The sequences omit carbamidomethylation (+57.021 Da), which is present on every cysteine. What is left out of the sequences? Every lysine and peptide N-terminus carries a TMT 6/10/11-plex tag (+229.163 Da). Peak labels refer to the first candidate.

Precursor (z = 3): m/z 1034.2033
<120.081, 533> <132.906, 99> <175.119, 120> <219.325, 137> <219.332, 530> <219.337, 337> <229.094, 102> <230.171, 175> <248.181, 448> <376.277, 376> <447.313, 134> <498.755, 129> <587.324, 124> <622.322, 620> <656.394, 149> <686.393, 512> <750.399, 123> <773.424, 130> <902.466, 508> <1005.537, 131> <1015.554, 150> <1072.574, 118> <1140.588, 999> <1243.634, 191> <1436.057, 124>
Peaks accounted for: 1140.588 y9, 120.081 immonium F, 686.393 b4, 902.466 b6, 1243.634 b10, 230.171 intact tag, 1015.554 b7, 773.424 b5, 587.324 b3, 175.119 y1, 1072.574 b8, 229.094 GNG internal
Top candidate: EEVVSELGNGIAAFESVPTAIYCFLR, 90%
PTMs: only the fixed ones | Share of listed intensity explained: 52% | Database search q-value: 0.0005 | Protein: ADP-ribosylhydrolase ARH3 (ADPRS, Q9NX46) | Protein positions: 261-286 | Taxon: Homo sapiens | Residues whose order the peaks leave open: E1-V3, N9-G10, I11-V17, P18-L25

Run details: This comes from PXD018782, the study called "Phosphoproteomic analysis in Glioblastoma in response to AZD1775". Sample: Homo sapiens. enzyme=trypsin. The data were collected using HCD fragmentation.